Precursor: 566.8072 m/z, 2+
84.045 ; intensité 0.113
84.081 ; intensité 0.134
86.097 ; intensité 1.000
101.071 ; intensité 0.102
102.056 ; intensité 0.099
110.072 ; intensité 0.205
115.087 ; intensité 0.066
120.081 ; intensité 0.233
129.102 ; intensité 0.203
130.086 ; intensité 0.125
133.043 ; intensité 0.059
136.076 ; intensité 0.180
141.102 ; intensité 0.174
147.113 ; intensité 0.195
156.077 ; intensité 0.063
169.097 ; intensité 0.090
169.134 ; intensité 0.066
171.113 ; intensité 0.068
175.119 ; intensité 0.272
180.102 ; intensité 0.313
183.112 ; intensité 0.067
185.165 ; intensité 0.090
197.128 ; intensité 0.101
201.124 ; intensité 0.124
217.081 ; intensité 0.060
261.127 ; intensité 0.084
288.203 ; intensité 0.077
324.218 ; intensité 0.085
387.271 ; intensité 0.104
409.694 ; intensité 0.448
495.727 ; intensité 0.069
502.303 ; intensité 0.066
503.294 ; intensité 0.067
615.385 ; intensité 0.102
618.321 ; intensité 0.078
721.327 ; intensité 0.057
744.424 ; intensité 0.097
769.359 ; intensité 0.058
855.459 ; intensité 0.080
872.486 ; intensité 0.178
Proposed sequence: IM[Oxidation]QEIDVLR (prob. 0.99)
Modifications: oxidation on M2
Molecular formula: C48H85N13O16S
Calculated monoisotopic mass: 1131.5958 Da
Precursor mass error: +3.6 ppm
Explained intensity: 42%
Bonds covered: 7 of 8
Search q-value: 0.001
Organism: Caenorhabditis elegans
Observed mass: 1131.600 Da
Stretches of unproven order: I1-M2
Fragment annotation: 86.097 [immonium L/I], 175.119 [y1+], 872.486 [y7+], 84.045 [immonium E-H2O], 387.271 [y3+], 615.385 [y5+], 101.071 [immonium Q], 197.128 [b2-CH4SO+], 102.056 [immonium E], 744.424 [y6+], 261.127 [b2+], 855.459 [y7-NH3+], 288.203 [y2+], 502.303 [y4+]

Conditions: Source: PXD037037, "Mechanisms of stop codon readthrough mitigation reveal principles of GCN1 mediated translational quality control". Organisms in this study: Caenorhabditis elegans and Homo sapiens. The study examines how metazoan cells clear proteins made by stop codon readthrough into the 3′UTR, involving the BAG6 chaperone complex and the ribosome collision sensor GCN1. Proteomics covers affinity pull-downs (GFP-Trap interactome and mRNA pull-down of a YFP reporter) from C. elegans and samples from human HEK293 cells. The enzyme used for digestion was trypsin. Instrument and fragmentation method: Q Exactive HF, HCD.